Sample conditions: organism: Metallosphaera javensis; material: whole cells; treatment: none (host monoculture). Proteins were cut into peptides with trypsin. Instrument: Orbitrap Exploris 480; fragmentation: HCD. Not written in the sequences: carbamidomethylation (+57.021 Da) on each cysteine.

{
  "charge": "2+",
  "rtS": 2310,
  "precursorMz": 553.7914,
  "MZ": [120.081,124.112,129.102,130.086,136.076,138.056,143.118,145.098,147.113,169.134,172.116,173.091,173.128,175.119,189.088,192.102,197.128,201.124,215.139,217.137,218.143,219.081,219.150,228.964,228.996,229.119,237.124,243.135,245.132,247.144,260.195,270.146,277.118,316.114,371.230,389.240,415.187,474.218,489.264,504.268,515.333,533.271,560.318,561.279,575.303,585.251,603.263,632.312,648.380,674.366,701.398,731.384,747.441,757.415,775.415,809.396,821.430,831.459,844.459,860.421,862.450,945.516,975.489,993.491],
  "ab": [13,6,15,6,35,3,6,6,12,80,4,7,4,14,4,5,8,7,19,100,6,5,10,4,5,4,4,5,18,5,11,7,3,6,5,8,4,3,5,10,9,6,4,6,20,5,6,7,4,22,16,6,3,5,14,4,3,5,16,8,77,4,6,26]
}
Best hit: IMSTVADELK (confidence 99%)
PTMs: none | Chemical formula: C47H83N11O17S | Calculated monoisotopic mass: 1105.5689 Da | Error: -0.6 ppm | Explained intensity: 53% | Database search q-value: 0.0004 | Observed mass: 1105.568 Da | Order not shown by the fragments: none
Explained peaks: 217.137 -> a2; 862.450 -> y8; 993.491 -> y9; 674.366 -> y6; 575.303 -> y5; 215.139 -> internal EL-28; 245.132 -> b2; 129.102 -> y1-18; 775.415 -> y7; 147.113 -> y1; 260.195 -> y2; 504.268 -> y4; 389.240 -> y3; 201.124 -> internal TV; 316.114 -> internal ADE; 975.489 -> y9-18; 130.086 -> y1-17; 243.135 -> internal EL; 757.415 -> y7-18; 219.081 -> internal MS; 371.230 -> y3-18; 189.088 -> internal ST; 173.128 -> internal TV-28